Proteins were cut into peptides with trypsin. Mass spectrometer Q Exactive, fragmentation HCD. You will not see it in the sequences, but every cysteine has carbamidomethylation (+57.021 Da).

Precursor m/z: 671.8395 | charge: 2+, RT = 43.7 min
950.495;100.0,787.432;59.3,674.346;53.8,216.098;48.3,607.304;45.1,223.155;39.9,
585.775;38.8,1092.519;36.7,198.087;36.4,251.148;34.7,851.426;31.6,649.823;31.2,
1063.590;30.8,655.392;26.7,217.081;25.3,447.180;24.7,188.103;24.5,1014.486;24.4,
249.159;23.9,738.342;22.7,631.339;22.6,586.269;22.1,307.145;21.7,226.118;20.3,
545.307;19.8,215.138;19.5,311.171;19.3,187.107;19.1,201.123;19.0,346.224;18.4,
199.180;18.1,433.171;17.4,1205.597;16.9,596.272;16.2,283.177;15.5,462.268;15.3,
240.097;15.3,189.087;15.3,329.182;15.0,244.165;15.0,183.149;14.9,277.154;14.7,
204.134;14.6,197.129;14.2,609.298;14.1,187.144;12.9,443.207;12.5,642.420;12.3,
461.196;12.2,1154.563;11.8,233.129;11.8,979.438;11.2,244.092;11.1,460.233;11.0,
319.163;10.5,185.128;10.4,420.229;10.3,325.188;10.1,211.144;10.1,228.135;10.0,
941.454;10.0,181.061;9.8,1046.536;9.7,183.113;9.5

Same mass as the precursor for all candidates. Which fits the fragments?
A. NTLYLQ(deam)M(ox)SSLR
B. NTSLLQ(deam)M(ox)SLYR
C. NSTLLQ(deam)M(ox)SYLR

A.

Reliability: 95%
Alternative assignments: NTLYLEM(ox)SSLR (5%)
Explained peaks for the leading candidate: 188.103: a2, 198.087: b2-H2O, 216.098: b2, 311.171: b3-H2O, 329.182: b3, 462.268: y4, 609.298: y5, 674.346: y6-CH4SO, 738.342: y6, 787.432: y7-CH4SO, 851.426: y7, 950.495: y8-CH4SO, 1014.486: y8